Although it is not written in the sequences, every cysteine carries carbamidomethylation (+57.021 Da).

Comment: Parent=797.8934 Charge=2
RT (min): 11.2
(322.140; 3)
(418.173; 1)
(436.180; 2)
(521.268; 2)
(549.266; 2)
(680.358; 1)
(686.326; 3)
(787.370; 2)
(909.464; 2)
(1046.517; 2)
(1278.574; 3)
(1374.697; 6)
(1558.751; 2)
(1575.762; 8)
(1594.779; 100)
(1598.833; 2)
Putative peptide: GYTNIHTQAYEVAK [99%]
Chemical formula: C71H107N19O23
Precursor error: -4.1 ppm
Matched intensity: 92%
Backbone bonds with an ion: 8 of 13
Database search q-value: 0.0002
Protein's organism: Akkermansia muciniphila
Peptide ends: one end was not made by the enzyme
Order not fixed by the main ion series: G1-Y2, A9-E11, V12-K14
Peak assignments:
680.358 → y6
909.464 → y8
1046.517 → y9
1374.697 → y12
322.140 → b3
436.180 → b4
549.266 → b5
686.326 → b6
787.370 → b7
1278.574 → b11
418.173 → b4-H2O
521.268 → a5
1594.779 → precursor

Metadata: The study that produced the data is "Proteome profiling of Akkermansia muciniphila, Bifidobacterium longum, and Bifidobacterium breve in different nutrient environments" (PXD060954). Taxon: Akkermansia muciniphila ATCC BAA-835. Conditions of this sample: strain: ATCC BAA-835; treatment: monoculture; medium: BHI base medium; material: cell pellet; time: 24 h. The peptides result from digestion with trypsin. MS used: timsTOF Pro.